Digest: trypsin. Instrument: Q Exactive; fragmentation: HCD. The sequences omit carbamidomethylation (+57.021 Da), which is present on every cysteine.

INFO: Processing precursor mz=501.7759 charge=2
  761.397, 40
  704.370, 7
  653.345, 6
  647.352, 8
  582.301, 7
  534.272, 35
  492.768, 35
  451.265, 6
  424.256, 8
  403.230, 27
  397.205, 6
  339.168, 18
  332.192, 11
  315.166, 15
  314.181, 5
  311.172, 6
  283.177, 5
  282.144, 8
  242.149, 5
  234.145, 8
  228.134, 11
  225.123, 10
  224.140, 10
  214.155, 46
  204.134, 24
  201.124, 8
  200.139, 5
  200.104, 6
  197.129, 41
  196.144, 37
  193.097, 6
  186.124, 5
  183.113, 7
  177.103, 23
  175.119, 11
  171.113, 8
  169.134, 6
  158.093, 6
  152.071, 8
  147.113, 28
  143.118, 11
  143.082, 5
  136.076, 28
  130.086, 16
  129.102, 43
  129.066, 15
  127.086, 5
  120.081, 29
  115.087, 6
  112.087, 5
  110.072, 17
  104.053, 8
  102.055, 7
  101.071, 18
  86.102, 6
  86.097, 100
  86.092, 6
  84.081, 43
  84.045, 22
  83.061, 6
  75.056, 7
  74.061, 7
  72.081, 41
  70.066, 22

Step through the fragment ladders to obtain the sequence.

In neutral form, the 2+ precursor at m/z 501.7759 has a mass of 1001.537 Da.

y series, read from the C-terminus, starting from water plus a proton (19.018):
y1 147.113: +128.095 = K
y2 204.134: +57.021 = G
y3 332.192: +128.058 = Q
y4 403.230: +71.038 = A
y5 534.272: +131.042 = M
y6 647.352: +113.080 = L/I
y7 704.370: +57.018 = G
y8 761.397: +57.027 = G
Gap between the last y ion and the whole peptide (MH+): 241.15 = tentatively L/I + Q, order unknown

Sequence with mass gaps: [241.15 Da]GGLMAQGK. Mass does not tell L from I, so L stands for either.

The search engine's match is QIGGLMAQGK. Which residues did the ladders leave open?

241.15 = QI (calculated 241.143)
The peptide's calculated mass is 1001.533 Da.

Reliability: very strong
Marked peaks:
- 86.097: immonium L/I
- 214.155: a2
- 84.081: immonium K-NH3
- 129.102: y1-H2O
- 761.397: y8
- 492.768: parent-H2O^2
- 534.272: y5
- 147.113: y1
- 403.230: y4
- 204.134: y2
- 84.045: immonium Q-NH3
- 101.071: a1
- 339.168: b4-NH3
- 130.086: y1-NH3
- 315.166: y3-NH3
- 228.134: internal-IGG
- 143.118: internal-IG-CO
- 332.192: y3
- 224.140: b2-H2O
- 225.123: b2-NH3
- 282.144: b3-NH3
- 171.113: internal-IG
- 104.053: immonium M
- 647.352: y6
- 704.370: y7
- 582.301: b6-H2O
- 200.104: internal-AQ
- 653.345: b7-H2O
- 451.265: b5-H2O
- 242.149: b2
- 186.124: y2-H2O
- 314.181: y3-H2O